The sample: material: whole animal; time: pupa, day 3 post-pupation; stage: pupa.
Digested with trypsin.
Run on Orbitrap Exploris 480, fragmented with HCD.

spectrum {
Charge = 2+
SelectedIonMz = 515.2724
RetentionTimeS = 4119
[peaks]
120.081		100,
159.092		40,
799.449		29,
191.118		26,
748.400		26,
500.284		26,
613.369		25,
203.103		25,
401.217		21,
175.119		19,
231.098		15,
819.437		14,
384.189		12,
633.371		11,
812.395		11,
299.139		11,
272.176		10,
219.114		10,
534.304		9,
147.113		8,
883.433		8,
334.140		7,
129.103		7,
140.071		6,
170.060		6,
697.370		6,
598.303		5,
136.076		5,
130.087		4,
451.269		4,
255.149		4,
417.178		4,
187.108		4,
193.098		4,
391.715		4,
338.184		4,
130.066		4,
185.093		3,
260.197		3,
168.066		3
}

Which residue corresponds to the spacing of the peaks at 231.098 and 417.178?
Peak-to-peak difference 186.080; matches tryptophan (W), residue mass 186.079.

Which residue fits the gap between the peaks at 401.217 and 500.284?
Peak-to-peak difference 99.067; matches valine (V), residue mass 99.068.

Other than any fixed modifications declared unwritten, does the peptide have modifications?
None.

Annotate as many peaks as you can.
175.119 [y(1) +R], 401.217 [y(3) +PE], 500.284 [y(4) +V], 613.369 [y(5) +I], 799.449 [y(6) +W], 231.098 [b(2) +TE], 417.178 [b(3) +W], 384.189 [y(3)-NH3], 391.715 [y(6)-NH3++], 203.103 [a(2)], 159.092 [immonium W]

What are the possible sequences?
TEWIVPER, probability 98%
Probable co-eluting peptide: FADVM(ox)IYR, 2+, precursor 515.75. Ions: 219.114 [b(2)], 334.140 [b(3)], 338.184 [y(2)], 451.269 [y(3)], 598.303 [y(4)], 697.370 [y(5)], 812.395 [y(6)], 883.433 [y(7)]